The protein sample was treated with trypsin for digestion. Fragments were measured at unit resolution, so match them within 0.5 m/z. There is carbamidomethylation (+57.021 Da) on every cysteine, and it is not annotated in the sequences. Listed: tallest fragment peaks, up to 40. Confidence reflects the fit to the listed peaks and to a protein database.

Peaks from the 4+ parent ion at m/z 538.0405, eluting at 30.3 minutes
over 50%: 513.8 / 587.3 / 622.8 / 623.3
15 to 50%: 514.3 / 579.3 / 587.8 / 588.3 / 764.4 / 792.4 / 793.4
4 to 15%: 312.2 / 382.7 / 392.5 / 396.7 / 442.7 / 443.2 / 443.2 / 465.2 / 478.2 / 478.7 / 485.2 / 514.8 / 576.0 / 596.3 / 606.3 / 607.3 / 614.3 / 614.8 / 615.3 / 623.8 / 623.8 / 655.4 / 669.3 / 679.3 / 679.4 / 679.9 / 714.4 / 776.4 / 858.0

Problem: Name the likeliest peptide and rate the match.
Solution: YSGKGIWIAFAACKPRPAR
Reliability: secure
Other possibilities: none

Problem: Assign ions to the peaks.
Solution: 396.7 (b7^2+) | 442.7 (y7^2+) | 465.2 (a5) | 478.2 (y8^2+) | 513.8 (y9^2+) | 579.3 (y5-NH3) | 587.3 (y10^2+) | 596.3 (y5) | 606.3 (b6) | 622.8 (y11^2+) | 679.9 (y12^2+) | 792.4 (b7) | 793.4 (b7 iso1)

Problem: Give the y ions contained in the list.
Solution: y5, y7, y8, y9, y10, y11 and y12.

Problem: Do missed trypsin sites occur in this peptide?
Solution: 1: after K4.

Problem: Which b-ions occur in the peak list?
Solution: b6 and b7.